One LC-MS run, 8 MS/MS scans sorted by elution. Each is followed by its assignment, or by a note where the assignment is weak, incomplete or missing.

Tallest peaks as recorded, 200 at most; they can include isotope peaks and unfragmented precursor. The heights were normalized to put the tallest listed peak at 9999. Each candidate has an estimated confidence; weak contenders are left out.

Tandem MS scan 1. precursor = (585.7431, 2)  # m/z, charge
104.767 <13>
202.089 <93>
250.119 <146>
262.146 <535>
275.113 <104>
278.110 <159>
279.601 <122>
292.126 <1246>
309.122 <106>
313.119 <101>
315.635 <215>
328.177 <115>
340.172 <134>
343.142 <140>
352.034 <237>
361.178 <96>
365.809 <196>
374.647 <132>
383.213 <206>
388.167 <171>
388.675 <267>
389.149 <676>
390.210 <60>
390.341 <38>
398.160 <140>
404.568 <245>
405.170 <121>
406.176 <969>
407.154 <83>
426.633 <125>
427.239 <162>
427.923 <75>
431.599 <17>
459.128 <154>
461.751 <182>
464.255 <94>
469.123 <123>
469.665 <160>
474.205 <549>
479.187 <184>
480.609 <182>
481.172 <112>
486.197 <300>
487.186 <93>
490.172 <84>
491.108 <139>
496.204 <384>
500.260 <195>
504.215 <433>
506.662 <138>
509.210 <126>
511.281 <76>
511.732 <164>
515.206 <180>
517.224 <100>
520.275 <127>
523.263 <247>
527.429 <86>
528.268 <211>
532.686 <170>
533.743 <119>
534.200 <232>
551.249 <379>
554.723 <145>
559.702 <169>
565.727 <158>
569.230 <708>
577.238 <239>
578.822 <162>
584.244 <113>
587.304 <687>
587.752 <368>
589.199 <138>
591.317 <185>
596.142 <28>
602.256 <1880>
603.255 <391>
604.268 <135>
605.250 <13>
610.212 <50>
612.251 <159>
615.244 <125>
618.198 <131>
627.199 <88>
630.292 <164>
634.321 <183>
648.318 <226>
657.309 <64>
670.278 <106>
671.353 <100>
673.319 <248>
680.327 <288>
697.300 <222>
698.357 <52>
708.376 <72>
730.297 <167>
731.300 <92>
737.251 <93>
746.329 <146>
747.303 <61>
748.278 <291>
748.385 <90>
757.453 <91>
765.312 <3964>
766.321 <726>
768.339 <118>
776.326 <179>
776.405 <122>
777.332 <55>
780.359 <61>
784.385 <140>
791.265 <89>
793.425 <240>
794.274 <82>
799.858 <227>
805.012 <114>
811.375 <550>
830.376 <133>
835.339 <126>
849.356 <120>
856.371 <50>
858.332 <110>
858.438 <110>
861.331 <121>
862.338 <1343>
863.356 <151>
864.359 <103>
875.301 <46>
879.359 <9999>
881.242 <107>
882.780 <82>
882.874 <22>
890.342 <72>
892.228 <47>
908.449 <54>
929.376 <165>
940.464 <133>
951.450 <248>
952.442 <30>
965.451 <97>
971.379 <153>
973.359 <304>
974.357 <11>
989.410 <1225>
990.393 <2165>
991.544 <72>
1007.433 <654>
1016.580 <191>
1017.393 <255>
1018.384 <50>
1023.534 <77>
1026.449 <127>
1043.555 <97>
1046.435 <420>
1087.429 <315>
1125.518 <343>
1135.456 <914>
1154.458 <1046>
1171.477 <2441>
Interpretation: YQNYQN(-nh3)DSR
Chance of being right: 70%
Could also be: none found
Assignments:
* 262.146 = y2+
* 292.126 = b2+
* 374.647 = y6-NH3++
* 388.167 = b3-H2O+
* 389.149 = b3-NH3+
* 406.176 = b3+
* 504.215 = y8++
* 569.230 = b4+
* 577.238 = prec-NH3++
* 602.256 = y5+
* 603.255 = y5+ M+1
* 697.300 = b5+
* 747.303 = y6-H2O+
* 748.278 = y6-NH3+
* 765.312 = y6+
* 766.321 = y6+ M+1
* 862.338 = y7-NH3+
* 879.359 = y7+
* 989.410 = y8-H2O+
* 990.393 = y8-NH3+
* 1007.433 = y8+

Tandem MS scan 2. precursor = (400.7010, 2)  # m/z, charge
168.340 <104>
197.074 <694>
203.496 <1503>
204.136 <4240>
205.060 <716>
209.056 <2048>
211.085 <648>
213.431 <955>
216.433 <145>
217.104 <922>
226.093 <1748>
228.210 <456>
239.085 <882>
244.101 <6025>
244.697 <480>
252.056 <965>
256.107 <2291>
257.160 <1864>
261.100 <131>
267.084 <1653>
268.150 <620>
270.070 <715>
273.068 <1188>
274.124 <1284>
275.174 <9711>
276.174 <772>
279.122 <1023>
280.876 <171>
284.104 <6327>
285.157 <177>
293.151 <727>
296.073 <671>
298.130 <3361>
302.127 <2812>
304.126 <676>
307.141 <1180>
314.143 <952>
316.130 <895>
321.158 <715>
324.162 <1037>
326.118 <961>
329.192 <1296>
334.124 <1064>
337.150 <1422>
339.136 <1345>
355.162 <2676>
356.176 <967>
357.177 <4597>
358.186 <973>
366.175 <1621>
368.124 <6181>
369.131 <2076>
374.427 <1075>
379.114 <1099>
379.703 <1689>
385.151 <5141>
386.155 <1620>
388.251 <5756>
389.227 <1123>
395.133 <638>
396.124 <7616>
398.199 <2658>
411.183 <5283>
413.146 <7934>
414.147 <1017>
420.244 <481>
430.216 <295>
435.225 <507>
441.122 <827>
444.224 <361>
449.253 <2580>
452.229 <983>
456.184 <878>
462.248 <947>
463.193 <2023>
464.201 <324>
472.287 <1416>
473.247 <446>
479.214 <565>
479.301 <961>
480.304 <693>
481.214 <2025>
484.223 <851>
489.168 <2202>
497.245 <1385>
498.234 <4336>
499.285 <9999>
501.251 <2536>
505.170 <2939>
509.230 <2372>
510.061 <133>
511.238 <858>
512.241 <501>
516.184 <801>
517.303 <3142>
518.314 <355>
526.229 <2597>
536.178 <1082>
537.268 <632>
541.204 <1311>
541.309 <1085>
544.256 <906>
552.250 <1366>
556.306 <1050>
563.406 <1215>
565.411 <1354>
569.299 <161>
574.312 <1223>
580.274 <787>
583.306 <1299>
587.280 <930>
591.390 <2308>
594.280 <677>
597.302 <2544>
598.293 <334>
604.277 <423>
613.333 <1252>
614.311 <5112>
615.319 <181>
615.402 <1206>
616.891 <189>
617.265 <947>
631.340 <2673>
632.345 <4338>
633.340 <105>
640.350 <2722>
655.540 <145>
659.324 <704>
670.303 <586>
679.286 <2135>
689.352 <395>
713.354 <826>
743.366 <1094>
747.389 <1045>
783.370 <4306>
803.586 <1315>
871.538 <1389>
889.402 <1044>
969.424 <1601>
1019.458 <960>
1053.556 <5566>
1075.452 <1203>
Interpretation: WN(-nh3)EIAGK
Chance of being right: 35%
Could also be: none found
Assignments:
* 204.136 = y2+
* 256.107 = a2+
* 257.160 = y3-H2O+
* 275.174 = y3+
* 284.104 = b2+
* 385.151 = a3+
* 386.155 = a3+ M+1
* 388.251 = y4+
* 395.133 = b3-H2O+
* 396.124 = b3-NH3+
* 413.146 = b3+
* 414.147 = b3+ M+1
* 498.234 = a4+
* 499.285 = y5-H2O+
* 517.303 = y5+
* 526.229 = b4+
* 614.311 = y6+
* 615.319 = y6+ M+1

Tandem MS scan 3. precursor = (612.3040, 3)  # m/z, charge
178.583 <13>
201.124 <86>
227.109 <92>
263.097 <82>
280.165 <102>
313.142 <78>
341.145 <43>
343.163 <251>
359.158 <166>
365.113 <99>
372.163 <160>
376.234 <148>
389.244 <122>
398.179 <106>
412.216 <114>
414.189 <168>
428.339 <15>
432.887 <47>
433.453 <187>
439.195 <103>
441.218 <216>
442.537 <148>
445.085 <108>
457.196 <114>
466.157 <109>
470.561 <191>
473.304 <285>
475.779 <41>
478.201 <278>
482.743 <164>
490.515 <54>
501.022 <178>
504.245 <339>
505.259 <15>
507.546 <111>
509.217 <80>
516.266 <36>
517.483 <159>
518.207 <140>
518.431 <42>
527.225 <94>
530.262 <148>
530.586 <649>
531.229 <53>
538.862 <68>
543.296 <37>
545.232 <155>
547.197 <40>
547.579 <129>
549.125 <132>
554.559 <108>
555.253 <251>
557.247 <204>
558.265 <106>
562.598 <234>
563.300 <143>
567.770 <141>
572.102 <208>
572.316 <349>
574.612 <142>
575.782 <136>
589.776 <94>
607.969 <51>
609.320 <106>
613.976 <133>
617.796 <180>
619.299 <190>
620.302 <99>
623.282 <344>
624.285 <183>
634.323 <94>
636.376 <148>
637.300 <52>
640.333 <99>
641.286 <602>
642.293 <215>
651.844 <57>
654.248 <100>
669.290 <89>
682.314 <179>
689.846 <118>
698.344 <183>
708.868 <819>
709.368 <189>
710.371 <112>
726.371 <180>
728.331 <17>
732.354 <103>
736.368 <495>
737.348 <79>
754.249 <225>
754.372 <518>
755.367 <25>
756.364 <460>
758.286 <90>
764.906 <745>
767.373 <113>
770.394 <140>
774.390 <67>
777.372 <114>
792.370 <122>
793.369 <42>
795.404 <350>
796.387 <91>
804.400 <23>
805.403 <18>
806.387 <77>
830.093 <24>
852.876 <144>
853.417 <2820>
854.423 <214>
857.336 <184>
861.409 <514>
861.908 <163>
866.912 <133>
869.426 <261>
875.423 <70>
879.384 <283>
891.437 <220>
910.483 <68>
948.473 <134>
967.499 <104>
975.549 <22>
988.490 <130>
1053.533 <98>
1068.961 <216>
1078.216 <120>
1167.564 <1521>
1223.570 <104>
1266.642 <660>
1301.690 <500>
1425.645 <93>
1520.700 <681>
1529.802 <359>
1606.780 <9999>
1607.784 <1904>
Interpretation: IDPNEVNSLPHNEAGTK
Chance of being right: 99%
Could also be: none found
PTMs: none; Precursor error: +2.4 ppm; Backbone bonds with an ion: 10 of 16; Specificity: one end was not made by the enzyme
Assignments:
* 201.124 = a2+
* 341.145 = int PNE
* 343.163 = int NEV
* 359.158 = int EAGT
* 412.216 = int NSLP
* 478.201 = int PHNE
* 505.259 = y5+
* 575.782 = y11-NH3++
* 619.299 = y6+
* 620.302 = y6+ M+1
* 641.286 = int PNEVNS
* 642.293 = int PNEVNS M+1
* 698.344 = y13++
* 756.364 = y7+
* 853.417 = y8+
* 854.423 = y8+ M+1
* 861.409 = y16++
* 861.908 = y16++ M+1
* 1053.533 = y10+
* 1167.564 = y11+
* 1266.642 = y12+
* 1606.780 = y15+
* 1607.784 = y15+ M+1

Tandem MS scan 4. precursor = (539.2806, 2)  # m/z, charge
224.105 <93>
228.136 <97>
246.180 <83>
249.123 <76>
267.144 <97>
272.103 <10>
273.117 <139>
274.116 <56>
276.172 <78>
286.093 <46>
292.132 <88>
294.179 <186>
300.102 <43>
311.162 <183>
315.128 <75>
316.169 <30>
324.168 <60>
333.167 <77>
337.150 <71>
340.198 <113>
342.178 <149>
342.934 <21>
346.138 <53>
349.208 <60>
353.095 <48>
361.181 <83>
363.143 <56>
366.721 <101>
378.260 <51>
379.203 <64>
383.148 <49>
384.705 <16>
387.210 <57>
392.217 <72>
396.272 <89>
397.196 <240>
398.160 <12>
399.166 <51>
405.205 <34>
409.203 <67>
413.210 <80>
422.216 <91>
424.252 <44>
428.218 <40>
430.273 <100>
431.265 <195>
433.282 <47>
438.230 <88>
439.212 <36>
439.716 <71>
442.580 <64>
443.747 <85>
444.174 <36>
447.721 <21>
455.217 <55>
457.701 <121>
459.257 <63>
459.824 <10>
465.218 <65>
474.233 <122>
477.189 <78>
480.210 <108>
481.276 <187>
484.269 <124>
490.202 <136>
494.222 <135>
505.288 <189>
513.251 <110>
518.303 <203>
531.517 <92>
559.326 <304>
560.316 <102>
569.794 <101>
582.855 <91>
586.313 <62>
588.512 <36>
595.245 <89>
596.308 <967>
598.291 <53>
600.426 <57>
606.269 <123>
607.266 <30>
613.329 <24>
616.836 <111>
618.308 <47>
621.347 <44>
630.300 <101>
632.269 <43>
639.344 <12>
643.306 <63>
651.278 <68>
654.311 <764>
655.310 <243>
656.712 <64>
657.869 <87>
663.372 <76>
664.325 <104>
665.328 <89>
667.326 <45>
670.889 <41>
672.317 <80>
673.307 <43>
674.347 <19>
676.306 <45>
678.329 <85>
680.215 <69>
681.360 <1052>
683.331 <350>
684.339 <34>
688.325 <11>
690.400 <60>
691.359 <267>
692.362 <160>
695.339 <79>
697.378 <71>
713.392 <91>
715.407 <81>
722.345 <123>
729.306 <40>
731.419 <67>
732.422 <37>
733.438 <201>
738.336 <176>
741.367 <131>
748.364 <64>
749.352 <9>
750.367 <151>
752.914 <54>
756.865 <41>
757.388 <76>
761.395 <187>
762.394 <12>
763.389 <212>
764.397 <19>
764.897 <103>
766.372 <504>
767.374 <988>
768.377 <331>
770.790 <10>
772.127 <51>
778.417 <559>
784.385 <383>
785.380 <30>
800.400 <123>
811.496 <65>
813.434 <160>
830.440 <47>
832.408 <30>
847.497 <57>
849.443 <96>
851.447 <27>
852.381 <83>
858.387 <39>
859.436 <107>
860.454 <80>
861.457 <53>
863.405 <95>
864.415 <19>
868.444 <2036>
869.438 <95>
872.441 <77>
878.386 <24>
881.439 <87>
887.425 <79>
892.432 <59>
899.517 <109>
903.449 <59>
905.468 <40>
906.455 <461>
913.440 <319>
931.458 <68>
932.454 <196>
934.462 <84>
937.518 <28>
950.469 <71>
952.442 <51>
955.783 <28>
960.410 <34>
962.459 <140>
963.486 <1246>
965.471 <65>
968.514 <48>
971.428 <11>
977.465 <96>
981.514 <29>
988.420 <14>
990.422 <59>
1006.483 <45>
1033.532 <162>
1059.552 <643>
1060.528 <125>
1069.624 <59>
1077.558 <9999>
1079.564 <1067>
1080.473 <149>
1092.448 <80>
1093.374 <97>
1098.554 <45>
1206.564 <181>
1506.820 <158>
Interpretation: unidentified

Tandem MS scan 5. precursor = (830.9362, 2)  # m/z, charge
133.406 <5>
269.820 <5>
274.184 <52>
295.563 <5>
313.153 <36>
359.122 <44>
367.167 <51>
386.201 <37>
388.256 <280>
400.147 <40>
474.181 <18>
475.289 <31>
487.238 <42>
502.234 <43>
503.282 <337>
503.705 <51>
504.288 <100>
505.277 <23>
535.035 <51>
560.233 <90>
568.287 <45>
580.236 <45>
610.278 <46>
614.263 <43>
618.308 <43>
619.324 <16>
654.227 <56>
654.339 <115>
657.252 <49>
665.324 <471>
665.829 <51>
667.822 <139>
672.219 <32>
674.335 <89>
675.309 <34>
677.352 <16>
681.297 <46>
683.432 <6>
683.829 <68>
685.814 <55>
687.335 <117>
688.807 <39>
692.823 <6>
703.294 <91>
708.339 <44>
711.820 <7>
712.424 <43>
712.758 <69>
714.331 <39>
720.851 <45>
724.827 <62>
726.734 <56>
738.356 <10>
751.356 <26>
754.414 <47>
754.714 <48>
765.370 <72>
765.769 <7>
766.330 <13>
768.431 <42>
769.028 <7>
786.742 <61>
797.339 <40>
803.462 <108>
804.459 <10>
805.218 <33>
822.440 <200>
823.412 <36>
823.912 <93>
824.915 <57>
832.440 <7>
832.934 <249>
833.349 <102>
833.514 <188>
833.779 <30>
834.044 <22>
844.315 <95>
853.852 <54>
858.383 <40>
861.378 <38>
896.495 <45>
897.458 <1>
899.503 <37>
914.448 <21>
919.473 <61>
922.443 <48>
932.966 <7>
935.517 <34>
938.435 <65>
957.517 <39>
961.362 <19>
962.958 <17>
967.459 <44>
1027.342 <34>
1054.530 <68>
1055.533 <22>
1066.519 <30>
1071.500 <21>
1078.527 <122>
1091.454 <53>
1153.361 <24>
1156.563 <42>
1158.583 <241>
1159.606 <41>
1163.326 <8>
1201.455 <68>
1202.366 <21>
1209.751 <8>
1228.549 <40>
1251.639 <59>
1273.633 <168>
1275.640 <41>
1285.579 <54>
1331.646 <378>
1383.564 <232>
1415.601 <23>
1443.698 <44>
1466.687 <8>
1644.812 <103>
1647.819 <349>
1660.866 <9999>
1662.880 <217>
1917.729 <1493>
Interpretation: VRDIVQGQFDN(deam)GLAK
Chance of being right: 55%
Could also be: none found
Assignments:
* 388.256 = y4+
* 503.282 = y5+
* 504.288 = y5+ M+1
* 618.308 = y6+
* 765.370 = y7+
* 768.431 = b7+
* 822.440 = prec-NH3++
* 896.495 = b8+
* 1078.527 = y10+
* 1158.583 = b10+
* 1273.633 = b11+
* 1443.698 = b13+
* 1660.866 = prec+

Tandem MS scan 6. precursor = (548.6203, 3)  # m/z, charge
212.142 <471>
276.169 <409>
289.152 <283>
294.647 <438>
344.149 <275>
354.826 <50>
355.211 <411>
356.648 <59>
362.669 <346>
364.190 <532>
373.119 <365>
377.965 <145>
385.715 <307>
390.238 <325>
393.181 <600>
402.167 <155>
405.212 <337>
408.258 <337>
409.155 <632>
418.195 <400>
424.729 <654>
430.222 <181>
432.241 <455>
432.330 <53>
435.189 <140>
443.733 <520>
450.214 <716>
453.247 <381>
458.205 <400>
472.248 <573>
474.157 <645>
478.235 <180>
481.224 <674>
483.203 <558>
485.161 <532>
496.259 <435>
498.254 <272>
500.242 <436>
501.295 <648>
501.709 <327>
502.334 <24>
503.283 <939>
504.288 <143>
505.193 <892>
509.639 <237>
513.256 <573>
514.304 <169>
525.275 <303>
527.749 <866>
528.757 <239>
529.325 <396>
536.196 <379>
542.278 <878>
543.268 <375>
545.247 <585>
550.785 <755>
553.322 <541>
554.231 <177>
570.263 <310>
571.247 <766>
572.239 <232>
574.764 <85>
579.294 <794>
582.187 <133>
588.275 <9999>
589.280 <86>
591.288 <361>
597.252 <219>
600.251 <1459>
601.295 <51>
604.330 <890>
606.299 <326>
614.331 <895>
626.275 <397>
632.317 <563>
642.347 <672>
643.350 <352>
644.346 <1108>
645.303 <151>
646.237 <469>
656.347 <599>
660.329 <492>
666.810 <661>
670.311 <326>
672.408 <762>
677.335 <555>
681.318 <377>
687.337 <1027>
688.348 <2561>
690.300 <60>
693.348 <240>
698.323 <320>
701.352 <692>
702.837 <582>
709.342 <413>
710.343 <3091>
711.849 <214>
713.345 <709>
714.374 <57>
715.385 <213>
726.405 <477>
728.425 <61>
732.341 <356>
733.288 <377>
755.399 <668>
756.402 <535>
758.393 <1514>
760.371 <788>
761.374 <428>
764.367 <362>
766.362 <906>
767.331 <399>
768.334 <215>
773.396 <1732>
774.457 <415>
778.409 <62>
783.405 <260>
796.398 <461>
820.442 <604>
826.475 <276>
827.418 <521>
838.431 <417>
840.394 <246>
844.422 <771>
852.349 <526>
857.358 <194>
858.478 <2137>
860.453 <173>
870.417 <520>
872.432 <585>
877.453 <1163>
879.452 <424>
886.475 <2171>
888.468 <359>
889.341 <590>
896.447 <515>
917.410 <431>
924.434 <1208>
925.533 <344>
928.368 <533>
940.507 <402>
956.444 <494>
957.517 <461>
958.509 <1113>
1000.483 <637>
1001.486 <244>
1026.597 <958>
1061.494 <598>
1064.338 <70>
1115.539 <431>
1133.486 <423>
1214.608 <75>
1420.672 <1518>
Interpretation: MLGKVDELAVNT(-h2o)DTR
Chance of being right: 50%
Could also be: MLGKVDELAVNTD(-h2o)TR, probability 35%
Assignments, assuming the first:
* 276.169 = y2+
* 294.647 = y5++
* 344.149 = int VDE
* 443.733 = b8++
* 529.325 = b5+
* 570.263 = y5-H2O+
* 571.247 = y5-NH3+
* 588.275 = y5+
* 589.280 = y5+ M+1
* 644.346 = b6+
* 670.311 = y6-NH3+
* 687.337 = y6+
* 758.393 = y7+
* 773.396 = b7+
* 858.478 = a8+
* 886.475 = b8+
* 957.517 = b9+
* 1115.539 = y10+
* 1214.608 = y11+

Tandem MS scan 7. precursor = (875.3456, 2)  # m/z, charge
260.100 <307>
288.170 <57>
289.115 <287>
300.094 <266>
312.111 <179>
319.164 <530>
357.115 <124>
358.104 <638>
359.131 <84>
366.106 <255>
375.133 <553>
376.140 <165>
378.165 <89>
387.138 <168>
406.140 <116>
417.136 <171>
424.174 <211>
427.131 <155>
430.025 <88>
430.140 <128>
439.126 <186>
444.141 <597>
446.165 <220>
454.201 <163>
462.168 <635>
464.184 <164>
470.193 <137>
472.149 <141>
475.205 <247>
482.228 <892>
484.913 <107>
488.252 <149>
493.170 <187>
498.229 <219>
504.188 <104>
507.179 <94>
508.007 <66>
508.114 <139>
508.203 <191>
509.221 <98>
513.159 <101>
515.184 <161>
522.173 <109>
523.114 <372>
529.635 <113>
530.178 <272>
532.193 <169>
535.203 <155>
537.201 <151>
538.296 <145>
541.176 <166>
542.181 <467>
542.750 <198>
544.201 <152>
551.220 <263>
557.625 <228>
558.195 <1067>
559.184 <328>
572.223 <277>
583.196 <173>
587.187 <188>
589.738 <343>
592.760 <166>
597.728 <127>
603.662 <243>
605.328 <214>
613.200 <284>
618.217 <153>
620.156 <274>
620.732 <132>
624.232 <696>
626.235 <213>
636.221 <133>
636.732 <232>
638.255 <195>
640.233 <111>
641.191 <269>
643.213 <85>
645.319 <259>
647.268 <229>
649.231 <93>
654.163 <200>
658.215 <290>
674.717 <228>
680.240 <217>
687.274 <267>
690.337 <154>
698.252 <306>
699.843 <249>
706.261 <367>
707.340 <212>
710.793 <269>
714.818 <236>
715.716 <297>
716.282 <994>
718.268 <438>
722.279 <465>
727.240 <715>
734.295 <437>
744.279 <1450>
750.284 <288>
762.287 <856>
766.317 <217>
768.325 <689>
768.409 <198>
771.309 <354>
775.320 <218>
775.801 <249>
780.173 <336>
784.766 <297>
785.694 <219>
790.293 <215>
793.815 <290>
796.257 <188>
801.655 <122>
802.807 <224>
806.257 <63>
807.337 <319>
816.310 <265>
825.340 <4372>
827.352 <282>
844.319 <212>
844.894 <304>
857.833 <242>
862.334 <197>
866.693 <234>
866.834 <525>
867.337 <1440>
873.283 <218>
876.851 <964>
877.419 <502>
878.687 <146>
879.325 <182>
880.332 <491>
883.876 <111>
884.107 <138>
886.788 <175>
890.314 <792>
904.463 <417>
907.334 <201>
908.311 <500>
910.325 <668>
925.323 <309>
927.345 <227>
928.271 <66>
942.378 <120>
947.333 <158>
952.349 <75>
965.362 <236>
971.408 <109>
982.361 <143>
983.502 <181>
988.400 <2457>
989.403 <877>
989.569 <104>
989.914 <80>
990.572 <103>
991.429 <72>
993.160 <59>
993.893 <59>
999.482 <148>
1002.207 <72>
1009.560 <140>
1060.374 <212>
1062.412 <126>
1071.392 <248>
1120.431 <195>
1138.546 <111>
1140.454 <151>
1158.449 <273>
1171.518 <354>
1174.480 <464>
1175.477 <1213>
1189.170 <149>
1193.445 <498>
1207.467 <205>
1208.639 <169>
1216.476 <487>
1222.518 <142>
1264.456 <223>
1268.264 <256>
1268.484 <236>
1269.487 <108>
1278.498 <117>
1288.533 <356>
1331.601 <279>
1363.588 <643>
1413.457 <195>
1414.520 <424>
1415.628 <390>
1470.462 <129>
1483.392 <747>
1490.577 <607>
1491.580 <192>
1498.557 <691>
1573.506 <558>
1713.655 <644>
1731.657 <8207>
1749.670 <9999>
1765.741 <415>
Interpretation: GW(ox)DSNWYGGNDYGDK
Chance of being right: 75%
Could also be: none found
Assignments:
* 260.100 = b2+
* 319.164 = y3+
* 357.115 = b3-H2O+
* 375.133 = b3+
* 376.140 = b3+ M+1
* 462.168 = b4+
* 482.228 = y4+
* 558.195 = b5-H2O+
* 559.184 = b5-NH3+
* 734.295 = a6+
* 744.279 = b6-H2O+
* 762.287 = b6+
* 768.325 = y7+
* 807.337 = y8-H2O+
* 825.340 = y8+
* 866.834 = prec-NH3++
* 907.334 = b7-H2O+
* 908.311 = b7-NH3+
* 965.362 = b8-NH3+
* 982.361 = b8+
* 988.400 = y9+
* 989.403 = y9+ M+1
* 1174.480 = y10+
* 1268.484 = b11+
* 1269.487 = b11+ M+1
* 1288.533 = y11+
* 1414.520 = b12-NH3+
* 1490.577 = y13+
* 1491.580 = y13+ M+1

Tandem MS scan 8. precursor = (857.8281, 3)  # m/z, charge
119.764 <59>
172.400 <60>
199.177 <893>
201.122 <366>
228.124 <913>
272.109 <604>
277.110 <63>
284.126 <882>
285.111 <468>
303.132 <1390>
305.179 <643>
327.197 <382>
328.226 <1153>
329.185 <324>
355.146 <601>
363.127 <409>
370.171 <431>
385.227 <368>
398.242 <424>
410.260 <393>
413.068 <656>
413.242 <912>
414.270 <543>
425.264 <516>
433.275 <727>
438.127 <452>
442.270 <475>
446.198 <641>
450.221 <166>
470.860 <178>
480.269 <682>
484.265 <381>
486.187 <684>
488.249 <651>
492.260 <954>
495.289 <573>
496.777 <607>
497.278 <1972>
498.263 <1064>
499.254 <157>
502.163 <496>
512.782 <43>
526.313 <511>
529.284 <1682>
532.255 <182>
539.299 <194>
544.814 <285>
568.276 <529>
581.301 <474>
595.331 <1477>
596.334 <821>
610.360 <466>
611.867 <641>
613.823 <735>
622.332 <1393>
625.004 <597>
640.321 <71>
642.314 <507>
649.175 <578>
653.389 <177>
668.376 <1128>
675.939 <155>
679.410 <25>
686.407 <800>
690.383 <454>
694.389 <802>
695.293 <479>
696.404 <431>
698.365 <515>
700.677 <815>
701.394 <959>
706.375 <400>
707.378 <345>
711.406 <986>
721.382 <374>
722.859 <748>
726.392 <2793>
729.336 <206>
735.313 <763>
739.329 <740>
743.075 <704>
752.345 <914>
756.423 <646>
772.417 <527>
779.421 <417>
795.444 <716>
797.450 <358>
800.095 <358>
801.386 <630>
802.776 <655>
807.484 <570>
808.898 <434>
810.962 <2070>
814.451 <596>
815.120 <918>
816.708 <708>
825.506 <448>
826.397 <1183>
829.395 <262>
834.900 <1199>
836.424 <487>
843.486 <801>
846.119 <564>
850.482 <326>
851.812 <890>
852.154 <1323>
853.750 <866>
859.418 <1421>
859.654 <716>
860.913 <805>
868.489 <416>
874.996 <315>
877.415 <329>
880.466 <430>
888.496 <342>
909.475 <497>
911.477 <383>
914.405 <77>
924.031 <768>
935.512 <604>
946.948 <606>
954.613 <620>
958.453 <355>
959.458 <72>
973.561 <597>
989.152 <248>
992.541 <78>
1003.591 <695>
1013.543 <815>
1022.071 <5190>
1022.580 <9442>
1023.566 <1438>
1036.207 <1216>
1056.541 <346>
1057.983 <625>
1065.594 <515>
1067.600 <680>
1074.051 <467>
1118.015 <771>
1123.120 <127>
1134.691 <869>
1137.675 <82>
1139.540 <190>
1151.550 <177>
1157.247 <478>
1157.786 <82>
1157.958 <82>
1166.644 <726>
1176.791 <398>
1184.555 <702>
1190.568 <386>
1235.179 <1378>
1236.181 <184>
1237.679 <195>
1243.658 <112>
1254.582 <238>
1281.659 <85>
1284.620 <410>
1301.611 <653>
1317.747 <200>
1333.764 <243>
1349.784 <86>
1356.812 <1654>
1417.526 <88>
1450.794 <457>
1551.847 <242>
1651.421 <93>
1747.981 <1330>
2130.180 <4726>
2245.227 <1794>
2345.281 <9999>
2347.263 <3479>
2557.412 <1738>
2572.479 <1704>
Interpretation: IITNSPVVQGINISLLNTNFKTK(cam)
Chance of being right: 35%
Could also be: IITNSPVVQGINISLLNTNFK(cam)TK, probability 30%
Assignments, assuming the first:
* 199.177 = a2+
* 303.132 = int TNS
* 305.179 = y2+
* 328.226 = b3+
* 329.185 = int ITN
* 398.242 = int VQGI
* 414.270 = a4+
* 433.275 = y3+
* 442.270 = b4+
* 668.376 = y11++
* 694.389 = y5+
* 795.444 = y6+
* 851.812 = prec-H2O+++
* 852.154 = prec-H2O+++ M+1
* 909.475 = y7+
* 924.031 = y16++
* 935.512 = b9-NH3+
* 973.561 = y17++
* 992.541 = b10-NH3+
* 1022.071 = y18++
* 1022.580 = y8+
* 1065.594 = y19++
* 1317.747 = y11-H2O+
* 1349.784 = b13+
* 1747.981 = y15+
* 2130.180 = y19+
* 2345.281 = y21+

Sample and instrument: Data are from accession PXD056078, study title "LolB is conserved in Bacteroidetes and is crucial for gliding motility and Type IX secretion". The sample comes from Flavobacterium johnsoniae. Proteolysis: trypsin. Analysis was carried out on timsTOF Pro.